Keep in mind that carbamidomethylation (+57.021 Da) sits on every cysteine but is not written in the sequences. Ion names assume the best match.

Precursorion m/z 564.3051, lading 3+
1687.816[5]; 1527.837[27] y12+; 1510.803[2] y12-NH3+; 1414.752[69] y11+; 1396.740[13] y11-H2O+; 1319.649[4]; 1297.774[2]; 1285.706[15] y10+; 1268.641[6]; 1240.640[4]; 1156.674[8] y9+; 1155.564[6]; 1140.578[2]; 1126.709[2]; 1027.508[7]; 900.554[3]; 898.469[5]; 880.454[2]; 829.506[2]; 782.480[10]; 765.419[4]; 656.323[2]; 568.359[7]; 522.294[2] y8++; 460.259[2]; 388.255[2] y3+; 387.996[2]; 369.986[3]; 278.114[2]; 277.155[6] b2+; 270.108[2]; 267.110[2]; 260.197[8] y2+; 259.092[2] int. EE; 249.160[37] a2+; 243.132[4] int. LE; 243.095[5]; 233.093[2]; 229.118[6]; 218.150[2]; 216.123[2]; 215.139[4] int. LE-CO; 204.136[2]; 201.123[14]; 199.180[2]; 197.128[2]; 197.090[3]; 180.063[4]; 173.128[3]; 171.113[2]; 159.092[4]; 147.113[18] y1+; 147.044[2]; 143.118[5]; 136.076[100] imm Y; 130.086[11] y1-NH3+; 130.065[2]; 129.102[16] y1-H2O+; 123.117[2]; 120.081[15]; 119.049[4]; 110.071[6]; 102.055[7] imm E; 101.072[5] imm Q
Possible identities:
- YLEELQRELEQLK - confident, 99%
Modifications: none | Formula: C75H123N19O25 | Calculated mass: 1689.8938 Da | Precursor mass error: -0.2 ppm | Explained intensity: 67% | Backbone bonds with an ion: 8 of 12 | Species: Danio rerio | Neutral mass: 1689.893 Da

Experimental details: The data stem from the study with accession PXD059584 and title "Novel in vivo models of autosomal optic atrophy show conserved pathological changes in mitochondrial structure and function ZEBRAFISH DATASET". The sample was obtained from Danio rerio. Experimental condition: material: larval heads. Proteolytic enzyme: trypsin. Measurements were performed with Q Exactive as the instrument. Charge deconvolution was applied to those fragments whose charge was readable.